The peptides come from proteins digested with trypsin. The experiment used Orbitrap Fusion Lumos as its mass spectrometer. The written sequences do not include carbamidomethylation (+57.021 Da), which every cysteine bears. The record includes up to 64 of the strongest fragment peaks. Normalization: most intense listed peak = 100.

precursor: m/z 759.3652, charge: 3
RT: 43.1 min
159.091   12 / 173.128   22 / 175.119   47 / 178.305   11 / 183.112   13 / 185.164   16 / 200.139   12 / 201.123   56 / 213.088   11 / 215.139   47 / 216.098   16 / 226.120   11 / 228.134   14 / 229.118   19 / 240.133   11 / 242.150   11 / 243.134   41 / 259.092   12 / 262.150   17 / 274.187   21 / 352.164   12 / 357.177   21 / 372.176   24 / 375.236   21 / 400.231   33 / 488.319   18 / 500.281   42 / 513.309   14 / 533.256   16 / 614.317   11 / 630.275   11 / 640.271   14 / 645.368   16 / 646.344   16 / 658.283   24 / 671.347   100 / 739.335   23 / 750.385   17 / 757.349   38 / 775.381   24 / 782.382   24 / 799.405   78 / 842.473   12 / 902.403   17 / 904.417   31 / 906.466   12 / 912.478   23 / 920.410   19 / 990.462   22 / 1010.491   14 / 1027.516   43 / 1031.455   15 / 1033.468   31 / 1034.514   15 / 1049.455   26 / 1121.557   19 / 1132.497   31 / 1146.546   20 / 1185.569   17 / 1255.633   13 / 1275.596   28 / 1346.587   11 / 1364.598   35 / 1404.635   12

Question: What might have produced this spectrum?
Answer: EVYEHVYETVDIQGNPEVR - 0.99

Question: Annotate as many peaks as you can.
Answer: y1 +R = 175.12 | y2 +V = 274.19 | y4 +PE = 500.28 | y6 +GN = 671.35 | y7 +Q = 799.41 | y9 +DI = 1027.52 | b2 +EV = 229.12 | b5 +YEH = 658.28 | b6 +V = 757.35 | b7 +Y = 920.41 | b8 +E = 1049.46 | b11 +TVD = 1364.60 | y7-NH3 = 782.38 | y9-NH3 = 1010.49 | b5-H2O = 640.27 | b7-H2O = 902.40 | b9-H2O = 1132.50 | b11-H2O = 1346.59 | a2 = 201.12 | internal-IQ = 242.15 | internal-DIQ = 357.18